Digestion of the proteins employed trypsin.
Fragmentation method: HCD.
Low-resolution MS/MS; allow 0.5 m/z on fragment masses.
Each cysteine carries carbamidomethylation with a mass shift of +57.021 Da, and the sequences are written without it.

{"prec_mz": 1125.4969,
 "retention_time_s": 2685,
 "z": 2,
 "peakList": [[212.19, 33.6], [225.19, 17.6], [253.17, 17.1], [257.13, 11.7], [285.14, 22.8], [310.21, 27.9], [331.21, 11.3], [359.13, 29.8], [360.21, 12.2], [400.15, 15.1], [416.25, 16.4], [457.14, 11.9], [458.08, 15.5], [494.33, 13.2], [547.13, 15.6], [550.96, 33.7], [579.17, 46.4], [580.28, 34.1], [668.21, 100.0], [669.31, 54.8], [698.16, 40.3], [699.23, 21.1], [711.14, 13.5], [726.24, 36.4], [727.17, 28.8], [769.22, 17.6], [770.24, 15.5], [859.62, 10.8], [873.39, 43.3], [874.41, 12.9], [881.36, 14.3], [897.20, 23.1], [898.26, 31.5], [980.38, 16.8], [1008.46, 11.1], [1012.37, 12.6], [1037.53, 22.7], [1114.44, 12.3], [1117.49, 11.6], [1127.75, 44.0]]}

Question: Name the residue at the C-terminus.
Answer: The residue is lysine (K).

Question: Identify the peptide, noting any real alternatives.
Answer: YYDHFFYTTDGATPNFYK, firm, 99%

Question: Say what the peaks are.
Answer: 310.21 -> y2, 457.14 -> y3, 579.17 -> b4, 668.21 -> y5, 669.31 -> y5+i, 698.16 -> a5, 726.24 -> b5, 769.22 -> y6, 873.39 -> b6, 874.41 -> b6+i, 897.20 -> y8 or b15^2, 1008.46 -> a7, 1012.37 -> y9

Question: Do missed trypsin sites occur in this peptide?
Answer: No site was missed.

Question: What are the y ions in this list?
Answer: y2, y3, y5, y6 and y9.